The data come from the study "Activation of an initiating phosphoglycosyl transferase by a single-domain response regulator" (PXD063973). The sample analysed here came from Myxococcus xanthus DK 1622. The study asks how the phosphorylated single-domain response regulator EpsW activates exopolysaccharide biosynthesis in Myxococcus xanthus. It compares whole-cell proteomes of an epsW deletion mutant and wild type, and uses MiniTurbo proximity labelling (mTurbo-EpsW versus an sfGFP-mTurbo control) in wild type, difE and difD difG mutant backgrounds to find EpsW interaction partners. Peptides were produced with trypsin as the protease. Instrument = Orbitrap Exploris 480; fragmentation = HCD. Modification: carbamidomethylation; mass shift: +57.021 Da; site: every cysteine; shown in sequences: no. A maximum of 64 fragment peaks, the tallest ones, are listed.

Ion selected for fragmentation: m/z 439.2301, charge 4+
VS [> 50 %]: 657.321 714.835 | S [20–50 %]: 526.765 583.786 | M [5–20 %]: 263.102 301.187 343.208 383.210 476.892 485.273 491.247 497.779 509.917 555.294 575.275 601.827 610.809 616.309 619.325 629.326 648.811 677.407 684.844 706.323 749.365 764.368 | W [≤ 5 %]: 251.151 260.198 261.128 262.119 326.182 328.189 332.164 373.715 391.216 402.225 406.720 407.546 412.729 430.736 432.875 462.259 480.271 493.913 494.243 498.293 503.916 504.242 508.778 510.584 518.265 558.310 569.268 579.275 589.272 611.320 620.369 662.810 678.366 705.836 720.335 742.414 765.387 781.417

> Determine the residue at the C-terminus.
R, that is, arginine.

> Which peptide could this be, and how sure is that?
LLVDFNATDREHPAR
P(correct): 0.99
Other contenders: none close

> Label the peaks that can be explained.
714.835 y12^2, 657.321 y11^2, 583.786 y10^2, 526.765 y9^2, 491.247 y8^2, 706.323 y12-NH3^2, 383.210 y6^2, 764.368 y13^2, 343.208 y3, 263.102 internal DF, 648.811 y11-NH3^2, 509.917 y13^3, 476.892 y12^3, 575.275 y10-NH3^2, 480.271 y4, 262.119 internal FN, 705.836 y12-H2O^2, 326.182 y3-NH3, 462.259 y4-H2O, 328.189 internal LVD

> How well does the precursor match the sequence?
The calculated m/z is 439.2300, so the error is +0.3 ppm.

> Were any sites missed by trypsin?
1 in total, after R10.